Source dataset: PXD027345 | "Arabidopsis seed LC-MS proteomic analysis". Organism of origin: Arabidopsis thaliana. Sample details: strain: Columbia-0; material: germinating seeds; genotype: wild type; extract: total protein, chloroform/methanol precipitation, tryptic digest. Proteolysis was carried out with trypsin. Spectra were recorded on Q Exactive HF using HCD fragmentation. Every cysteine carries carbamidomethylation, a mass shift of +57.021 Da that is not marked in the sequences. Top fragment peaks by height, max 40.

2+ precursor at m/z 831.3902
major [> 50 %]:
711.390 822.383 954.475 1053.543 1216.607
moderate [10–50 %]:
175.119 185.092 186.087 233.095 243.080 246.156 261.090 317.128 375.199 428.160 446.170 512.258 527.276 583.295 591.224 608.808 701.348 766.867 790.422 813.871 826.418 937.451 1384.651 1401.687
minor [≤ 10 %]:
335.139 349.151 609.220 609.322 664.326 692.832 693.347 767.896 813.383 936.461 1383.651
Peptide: EMGQYVQDKAHEAR
Confidence: secure
Formula: C69H108N22O24S | Calculated mass: 1660.7628 Da | Precursor error: +1.9 ppm | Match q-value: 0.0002 | Stretches of unproven order: G3-Q4
Assigned peaks:
- y1, 175.119
- int(GQ), 186.087
- a2, 233.095
- b2-H2O, 243.080
- y2, 246.156
- b2, 261.090
- int(MGQ), 317.128
- int(GQY), 349.151
- y3, 375.199
- b4-H2O, 428.160
- b4, 446.170
- y4, 512.258
- y9(2+), 527.276
- y5, 583.295
- b5-H2O, 591.224
- y10(2+), 608.808
- y11-NH3(2+), 664.326
- y12-NH3(2+), 692.832
- y12(2+), 701.348
- y6, 711.390
- y13(2+), 766.867
- parent-H2O(2+), 822.383
- y7, 826.418
- y8-H2O, 936.461
- y8-NH3, 937.451
- y8, 954.475
- y9, 1053.543
- y10, 1216.607
- y12-NH3, 1384.651
- y12, 1401.687